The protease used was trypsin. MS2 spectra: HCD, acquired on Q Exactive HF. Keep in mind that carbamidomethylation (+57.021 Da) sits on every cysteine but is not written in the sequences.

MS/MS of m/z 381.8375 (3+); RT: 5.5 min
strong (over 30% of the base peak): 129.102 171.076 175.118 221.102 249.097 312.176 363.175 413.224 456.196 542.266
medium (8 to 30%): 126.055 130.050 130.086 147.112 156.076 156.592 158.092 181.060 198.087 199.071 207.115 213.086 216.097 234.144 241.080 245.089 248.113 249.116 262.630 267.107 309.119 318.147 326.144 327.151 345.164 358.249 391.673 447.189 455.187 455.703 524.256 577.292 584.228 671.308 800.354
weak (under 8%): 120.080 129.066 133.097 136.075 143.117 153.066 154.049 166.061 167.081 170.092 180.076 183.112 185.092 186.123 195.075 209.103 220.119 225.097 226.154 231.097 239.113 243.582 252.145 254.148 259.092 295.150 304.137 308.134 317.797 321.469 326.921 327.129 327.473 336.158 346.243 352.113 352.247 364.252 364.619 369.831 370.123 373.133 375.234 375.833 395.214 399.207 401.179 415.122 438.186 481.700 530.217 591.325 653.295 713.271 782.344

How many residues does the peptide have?
Residue count: 9.

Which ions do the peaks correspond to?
{"y1": 175.118, "y2": 312.176, "y2^2": 156.592, "y3": 413.224, "y3^2": 207.115, "y4": 542.266, "y5": 671.308, "y5^2": 336.158, "y6": 800.354, "b2": 216.097, "y1-NH3": 158.092, "y2-NH3": 295.150, "y3-H2O": 395.214, "y4-H2O": 524.256, "y4-H2O^2": 262.630, "y5-H2O": 653.295, "y5-H2O^2": 327.151, "y6-H2O": 782.344, "y6-H2O^2": 391.673, "y7-H2O^2": 455.703, "y7-NH3^2": 456.196, "b2-H2O": 198.087, "b2-NH3": 199.071, "b3-H2O": 326.144, "b3-NH3": 327.129, "b4-H2O": 455.187, "b5-H2O": 584.228, "b6-H2O": 713.271, "parent-H2O^3": 375.833}

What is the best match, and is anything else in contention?
  QSQEEETHR, probability 99%

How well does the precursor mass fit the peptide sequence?
-4.0 ppm, based on a calculated m/z of 381.8390.

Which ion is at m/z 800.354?
The ion observed at m/z 800.354 is y6. It represents the last 6 residues (EEETHR), charge 1+.

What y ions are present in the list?
y1, y2, y3, y4, y5 and y6.

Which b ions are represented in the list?
b2.